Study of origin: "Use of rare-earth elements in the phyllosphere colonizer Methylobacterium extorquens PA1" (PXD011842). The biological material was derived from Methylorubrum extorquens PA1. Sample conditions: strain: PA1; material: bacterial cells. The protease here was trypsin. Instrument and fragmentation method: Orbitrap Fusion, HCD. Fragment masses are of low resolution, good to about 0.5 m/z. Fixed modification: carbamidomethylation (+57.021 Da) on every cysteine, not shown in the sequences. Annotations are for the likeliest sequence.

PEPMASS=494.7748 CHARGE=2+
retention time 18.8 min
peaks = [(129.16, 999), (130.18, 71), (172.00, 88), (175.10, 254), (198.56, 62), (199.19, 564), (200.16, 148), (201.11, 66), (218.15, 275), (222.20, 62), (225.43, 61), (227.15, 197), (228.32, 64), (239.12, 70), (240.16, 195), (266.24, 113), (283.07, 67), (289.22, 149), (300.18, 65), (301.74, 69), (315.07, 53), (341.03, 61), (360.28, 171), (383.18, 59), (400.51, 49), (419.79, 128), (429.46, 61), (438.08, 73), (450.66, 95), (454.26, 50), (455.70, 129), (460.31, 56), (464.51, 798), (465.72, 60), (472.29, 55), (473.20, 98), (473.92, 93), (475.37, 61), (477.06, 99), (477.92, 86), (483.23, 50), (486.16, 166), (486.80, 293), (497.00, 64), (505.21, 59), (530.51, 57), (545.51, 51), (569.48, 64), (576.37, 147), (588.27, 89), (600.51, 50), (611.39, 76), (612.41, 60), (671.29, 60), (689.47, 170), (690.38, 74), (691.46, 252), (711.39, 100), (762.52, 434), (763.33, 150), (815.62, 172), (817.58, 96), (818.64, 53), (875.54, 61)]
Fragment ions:
  218.15 y2 +KA
  289.22 y3 +A
  360.28 y4 +A
  475.37 y5 +D
  588.27 y6 +L
  689.47 y7 +T
  817.58 y8 +K
  172.00 b1 +[Carbamyl]-Q
  300.18 b2 +K
  383.18 b3-18
  611.39 b5-18
  690.38 y7 13C
  818.64 y8 13C
Match: [Carbamyl]-QKTLDAAKA
Conf.: moderate, 80%
Alternative assignments: QK[Carbamyl]TLDAAKA, very low, 5%
Too few site-determining ions to place the modification firmly.
Source protein: Large ribosomal subunit protein uL29 (rpmC, A0A1S1P9L8)